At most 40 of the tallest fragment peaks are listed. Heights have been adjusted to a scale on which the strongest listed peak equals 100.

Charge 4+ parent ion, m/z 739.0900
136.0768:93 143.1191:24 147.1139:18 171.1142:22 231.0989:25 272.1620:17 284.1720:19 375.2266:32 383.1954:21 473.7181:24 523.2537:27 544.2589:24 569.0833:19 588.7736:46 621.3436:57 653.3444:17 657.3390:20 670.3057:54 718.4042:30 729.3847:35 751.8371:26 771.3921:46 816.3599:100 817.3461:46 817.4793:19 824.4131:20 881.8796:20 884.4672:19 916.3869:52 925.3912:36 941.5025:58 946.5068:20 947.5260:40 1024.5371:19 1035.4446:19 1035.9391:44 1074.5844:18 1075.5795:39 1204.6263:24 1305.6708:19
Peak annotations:
147.1139: y1
284.1720: y2
544.2589: y4
657.3390: y5
771.3921: y6
884.4672: y7
941.5025: y8
231.0989: b2
473.7181: b7 2+
523.2537: b8 2+
588.7736: b9 2+
670.3057: b10 2+
751.8371: b11 2+
816.3599: b12 2+
881.8796: b13 2+
925.3912: b14 2+
1035.4446: b16 2+
916.3869: b14-H2O 2+
143.1191: int(GL-CO)
171.1142: int(GL)
136.0768: imm(Y)
1035.9391: b16 2+ isotope
Ranking:
#1 TEMQRHYVMYYEMSYGLNIEMHK [0.99]
Calculated monoisotopic mass: 2952.3067 Da
Explained intensity: 62%
Bond coverage: 16 of 22
Precursor neutral mass: 2952.331 Da
Residues the ladder does not order: T1-E2, M3-Y7, E20-M21

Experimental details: The sample was taken from Homo sapiens. The sample was digested using trypsin. Note that fragmentation was by HCD.